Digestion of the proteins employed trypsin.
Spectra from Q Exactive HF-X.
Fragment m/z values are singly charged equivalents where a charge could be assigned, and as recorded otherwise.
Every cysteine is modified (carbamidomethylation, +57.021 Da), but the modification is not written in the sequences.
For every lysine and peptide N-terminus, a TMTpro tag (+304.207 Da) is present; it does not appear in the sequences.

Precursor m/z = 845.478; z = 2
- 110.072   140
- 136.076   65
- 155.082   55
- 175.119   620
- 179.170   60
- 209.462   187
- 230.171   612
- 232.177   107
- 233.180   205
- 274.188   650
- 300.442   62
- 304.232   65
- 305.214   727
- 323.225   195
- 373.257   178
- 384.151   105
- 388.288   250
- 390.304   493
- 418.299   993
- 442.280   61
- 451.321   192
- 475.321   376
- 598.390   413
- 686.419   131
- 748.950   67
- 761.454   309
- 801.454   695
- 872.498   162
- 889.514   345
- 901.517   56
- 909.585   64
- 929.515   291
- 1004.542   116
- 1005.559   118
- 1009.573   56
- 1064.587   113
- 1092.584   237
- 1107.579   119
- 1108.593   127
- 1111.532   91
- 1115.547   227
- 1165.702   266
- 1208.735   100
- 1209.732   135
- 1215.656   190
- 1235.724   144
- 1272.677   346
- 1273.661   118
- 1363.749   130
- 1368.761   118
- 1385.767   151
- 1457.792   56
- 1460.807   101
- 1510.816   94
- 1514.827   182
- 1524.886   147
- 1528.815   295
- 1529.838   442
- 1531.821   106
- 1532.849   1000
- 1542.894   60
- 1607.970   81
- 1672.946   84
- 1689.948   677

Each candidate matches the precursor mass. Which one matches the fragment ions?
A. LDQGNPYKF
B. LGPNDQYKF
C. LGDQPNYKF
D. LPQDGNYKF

Candidate B.

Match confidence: 99%
Fragment annotation: {"136.076": "Y immonium", "305.214": "tag ion", "384.151": "int GPND", "390.304": "a1", "418.299": "b1", "475.321": "b2", "598.390": "y2", "686.419": "b4", "761.454": "y3", "801.454": "b5", "872.498": "y4-NH3", "889.514": "y4", "901.517": "a6", "929.515": "b6", "1004.542": "y5", "1092.584": "b7", "1215.656": "y7", "1272.677": "y8", "1524.886": "b8", "1689.948": "p"}